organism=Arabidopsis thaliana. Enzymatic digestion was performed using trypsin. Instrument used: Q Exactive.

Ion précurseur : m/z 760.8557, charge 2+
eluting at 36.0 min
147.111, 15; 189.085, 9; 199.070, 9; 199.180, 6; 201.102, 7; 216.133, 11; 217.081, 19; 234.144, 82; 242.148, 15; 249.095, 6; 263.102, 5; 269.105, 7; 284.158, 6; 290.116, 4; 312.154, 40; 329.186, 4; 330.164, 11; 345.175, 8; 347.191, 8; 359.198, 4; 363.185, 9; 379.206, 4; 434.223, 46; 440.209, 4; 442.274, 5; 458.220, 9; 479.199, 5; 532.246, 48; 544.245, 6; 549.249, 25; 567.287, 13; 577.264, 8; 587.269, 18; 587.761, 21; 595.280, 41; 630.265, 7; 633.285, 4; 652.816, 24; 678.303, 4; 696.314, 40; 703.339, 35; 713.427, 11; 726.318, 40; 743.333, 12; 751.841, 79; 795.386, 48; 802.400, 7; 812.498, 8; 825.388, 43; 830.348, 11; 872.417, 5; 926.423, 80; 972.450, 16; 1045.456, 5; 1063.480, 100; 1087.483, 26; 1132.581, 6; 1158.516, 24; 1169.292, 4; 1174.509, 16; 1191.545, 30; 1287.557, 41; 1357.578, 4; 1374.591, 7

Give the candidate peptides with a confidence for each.
DTLQHMVFDAESK - 99%

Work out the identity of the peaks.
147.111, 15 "y1"; 189.085, 9 "a2"; 199.070, 9 "b2-H2O"; 199.180, 6 "unassigned"; 201.102, 7 "unassigned"; 216.133, 11 "y2-H2O"; 217.081, 19 "b2"; 234.144, 82 "y2"; 242.148, 15 "LQ internal"; 249.095, 6 "unassigned"; 263.102, 5 "FD internal"; 269.105, 7 "HM internal"; 284.158, 6 "unassigned"; 290.116, 4 "unassigned"; 312.154, 40 "b3-H2O"; 329.186, 4 "unassigned"; 330.164, 11 "b3"; 345.175, 8 "y3-H2O"; 347.191, 8 "unassigned"; 359.198, 4 "unassigned"; 363.185, 9 "y3"; 379.206, 4 "LQH internal"; 434.223, 46 "y4"; 440.209, 4 "b4-H2O"; 442.274, 5 "unassigned"; 458.220, 9 "b4"; 479.199, 5 "unassigned"; 532.246, 48 "y9 2+"; 544.245, 6 "b9 2+"; 549.249, 25 "y5"; 567.287, 13 "a5"; 577.264, 8 "b5-H2O"; 587.269, 18 "y10-H2O 2+"; 587.761, 21 "y10-NH3 2+"; 595.280, 41 "b5"; 630.265, 7 "unassigned"; 633.285, 4 "unassigned"; 652.816, 24 "y11 2+"; 678.303, 4 "y6-H2O"; 696.314, 40 "y6"; 703.339, 35 "y12 2+"; 713.427, 11 "unassigned"; 726.318, 40 "b6"; 743.333, 12 "unassigned"; 751.841, 79 "prec-H2O 2+"; 795.386, 48 "y7"; 802.400, 7 "unassigned"; 812.498, 8 "unassigned"; 825.388, 43 "b7"; 830.348, 11 "unassigned"; 872.417, 5 "unassigned"; 926.423, 80 "y8"; 972.450, 16 "b8"; 1045.456, 5 "unassigned"; 1063.480, 100 "y9"; 1087.483, 26 "b9"; 1132.581, 6 "unassigned"; 1158.516, 24 "b10"; 1169.292, 4 "unassigned"; 1174.509, 16 "y10-NH3"; 1191.545, 30 "y10"; 1287.557, 41 "b11"; 1357.578, 4 "b12-NH3"; 1374.591, 7 "b12"

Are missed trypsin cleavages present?
No missed sites.

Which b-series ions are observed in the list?
b2, b3, b4, b5, b6, b7, b8, b9, b10, b11 and b12.

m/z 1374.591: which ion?
The peak at m/z 1374.591 is the ion b12, which here means the first 12 residues (DTLQHMVFDAES), charge 1+.

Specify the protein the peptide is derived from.
AT3G21215 protein (At3g21215, Q9ASW4), residues 114 to 126; the same sequence is also encoded elsewhere (other genes: 2).